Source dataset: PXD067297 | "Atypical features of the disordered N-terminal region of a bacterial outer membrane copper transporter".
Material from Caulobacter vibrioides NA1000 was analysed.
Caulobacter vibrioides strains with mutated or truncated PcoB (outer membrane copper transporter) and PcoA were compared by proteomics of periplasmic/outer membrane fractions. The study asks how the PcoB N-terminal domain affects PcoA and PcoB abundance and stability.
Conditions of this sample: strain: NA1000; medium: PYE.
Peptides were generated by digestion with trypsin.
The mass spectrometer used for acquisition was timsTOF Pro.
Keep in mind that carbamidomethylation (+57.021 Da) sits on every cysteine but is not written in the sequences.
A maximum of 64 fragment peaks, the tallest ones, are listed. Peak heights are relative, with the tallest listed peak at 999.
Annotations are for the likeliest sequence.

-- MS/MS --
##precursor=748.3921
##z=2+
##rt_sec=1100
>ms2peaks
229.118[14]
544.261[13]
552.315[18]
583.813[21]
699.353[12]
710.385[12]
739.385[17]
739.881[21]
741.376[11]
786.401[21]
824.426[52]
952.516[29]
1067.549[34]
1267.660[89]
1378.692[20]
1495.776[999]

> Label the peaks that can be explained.
229.118 [b_2], 544.261 [b_5], 552.315 [y_4], 583.813 [y_10++], 710.385 [y_6], 739.385 [precursor-H2O++], 739.881 [precursor-NH3++], 786.401 [b_7], 824.426 [y_7], 952.516 [y_8], 1067.549 [y_9], 1267.660 [y_11], 1378.692 [y_12-H2O], 1495.776 [precursor]

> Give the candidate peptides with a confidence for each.
VETVDKNGTTLYR
Estimated confidence: 99%

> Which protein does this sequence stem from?
Cell division protein FtsN (ftsN, B8GX61), residues 225 to 237.

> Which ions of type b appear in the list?
b2, b5 and b7.